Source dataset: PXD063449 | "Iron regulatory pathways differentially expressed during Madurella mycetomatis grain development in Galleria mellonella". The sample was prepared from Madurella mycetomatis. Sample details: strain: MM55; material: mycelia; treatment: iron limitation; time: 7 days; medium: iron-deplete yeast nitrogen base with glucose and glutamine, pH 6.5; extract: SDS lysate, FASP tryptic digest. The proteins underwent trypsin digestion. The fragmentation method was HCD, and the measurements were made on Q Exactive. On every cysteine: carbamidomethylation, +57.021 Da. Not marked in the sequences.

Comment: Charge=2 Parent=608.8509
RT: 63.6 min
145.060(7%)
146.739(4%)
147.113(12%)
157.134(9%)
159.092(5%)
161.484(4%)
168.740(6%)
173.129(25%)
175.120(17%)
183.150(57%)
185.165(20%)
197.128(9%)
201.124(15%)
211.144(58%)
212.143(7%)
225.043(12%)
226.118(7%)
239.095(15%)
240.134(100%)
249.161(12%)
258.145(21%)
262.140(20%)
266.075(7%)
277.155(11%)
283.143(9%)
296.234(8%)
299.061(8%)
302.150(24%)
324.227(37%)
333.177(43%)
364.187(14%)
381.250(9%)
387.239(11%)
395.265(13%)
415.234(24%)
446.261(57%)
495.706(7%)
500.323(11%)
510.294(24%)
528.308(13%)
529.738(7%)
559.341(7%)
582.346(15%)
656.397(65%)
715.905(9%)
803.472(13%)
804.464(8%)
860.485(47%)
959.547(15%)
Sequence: GSLVGFPIIADK
Assignment confidence: 99%
Runners-up: none
Mods: none
Formula: C57H93N13O16
Theoretical neutral mass: 1215.6863 Da
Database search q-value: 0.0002
Organism: Madurella mycetomatis
Precursor neutral mass: 1215.687 Da
Order not fixed by the main ion series: G1-S2
Marked peaks:
145.060(7%) b2
146.739(4%) ?
147.113(12%) y1
157.134(9%) ?
159.092(5%) ?
161.484(4%) ?
168.740(6%) ?
173.129(25%) int SL-CO
175.120(17%) ?
183.150(57%) int PI-CO
185.165(20%) ?
197.128(9%) ?
201.124(15%) int SL
211.144(58%) int PI
212.143(7%) ?
225.043(12%) ?
226.118(7%) ?
239.095(15%) ?
240.134(100%) b3-H2O
249.161(12%) ?
258.145(21%) b3
262.140(20%) y2
266.075(7%) ?
277.155(11%) ?
283.143(9%) ?
296.234(8%) ?
299.061(8%) ?
302.150(24%) int GFP
324.227(37%) int PII
333.177(43%) y3
364.187(14%) ?
381.250(9%) ?
387.239(11%) ?
395.265(13%) int PIIA
415.234(24%) int GFPI
446.261(57%) y4
495.706(7%) ?
500.323(11%) ?
510.294(24%) int PIIAD
528.308(13%) y10-NH3^2
529.738(7%) ?
559.341(7%) y5
582.346(15%) ?
656.397(65%) y6
715.905(9%) ?
803.472(13%) y7
804.464(8%) ?
860.485(47%) y8
959.547(15%) y9